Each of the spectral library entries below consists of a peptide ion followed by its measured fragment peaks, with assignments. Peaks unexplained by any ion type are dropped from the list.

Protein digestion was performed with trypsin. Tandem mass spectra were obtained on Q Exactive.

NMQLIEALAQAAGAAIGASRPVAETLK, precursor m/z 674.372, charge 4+
185.129(12%) "internal AL"
200.103(54%) "internal AQ"
218.096(5%) "a2"
243.134(8%) "internal IE"
246.091(7%) "b2"
271.140(16%) "internal AQA"
361.246(11%) "y3"
374.150(23%) "b3"
487.235(23%) "b4"
564.819(9%) "y11(2+)"
656.883(28%) "y13(2+)"
729.363(15%) "b6"
783.369(12%) "b7-17"
800.398(49%) "b7"
855.980(12%) "y18(2+)"
1128.639(62%) "y11"
1241.722(34%) "y12"
1312.766(13%) "y13"
1440.822(100%) "y15"
1511.858(98%) "y16"
1582.899(66%) "y17"
Match confidence: secure, 99%

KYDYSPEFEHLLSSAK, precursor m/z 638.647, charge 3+
101.108(6%) "a1"
102.055(12%) "imm(E)"
110.071(51%) "imm(H)"
120.081(30%) "imm(F)"
129.102(100%) "y1-18"
130.086(26%) "y1-17"
136.075(59%) "imm(Y)"
147.112(29%) "y1"
157.096(5%) "internal SP-28"
185.091(3%) "internal SP"
199.107(10%) "internal PE-28"
218.149(11%) "y2"
223.106(5%) "internal YS-28"
227.102(14%) "internal PE"
233.092(5%) "internal YS-18"
249.096(2%) "internal EH-18"
251.102(32%) "internal YS"
251.149(7%) "internal HL"
267.108(3%) "internal EH"
274.154(5%) "b2-18"
277.117(2%) "b4-17(2+)"
279.097(26%) "internal YD"
292.161(2%) "b2"
305.181(8%) "y3"
314.134(3%) "internal SPE"
366.127(3%) "internal DYS"
380.191(3%) "internal EHL"
392.212(13%) "y4"
401.239(3%) "internal LLSS"
407.192(4%) "b3"
414.177(6%) "internal FEH"
503.209(4%) "internal PEFE"
505.297(13%) "y5"
618.379(11%) "y6"
640.264(11%) "b5-17"
657.281(3%) "b5"
753.350(11%) "b12-17(2+)"
755.441(28%) "y7"
883.380(5%) "b7"
884.485(3%) "y8"
1031.543(9%) "y9"
1159.484(6%) "b9"
1257.647(54%) "y11"
1296.548(11%) "b10"
1344.669(4%) "y12"
Match confidence: secure, 99%

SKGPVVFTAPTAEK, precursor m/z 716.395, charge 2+
129.102(100%) "y1-18"
130.086(8%) "y1-17"
147.113(11%) "y1"
216.133(16%) "b2"
254.149(19%) "internal GPV"
258.147(6%) "y2-18"
347.194(5%) "y3"
527.282(6%) "y5-18"
545.289(37%) "y5"
616.331(6%) "y6"
864.442(21%) "y8"
963.499(11%) "y9"
Match confidence: secure, 99%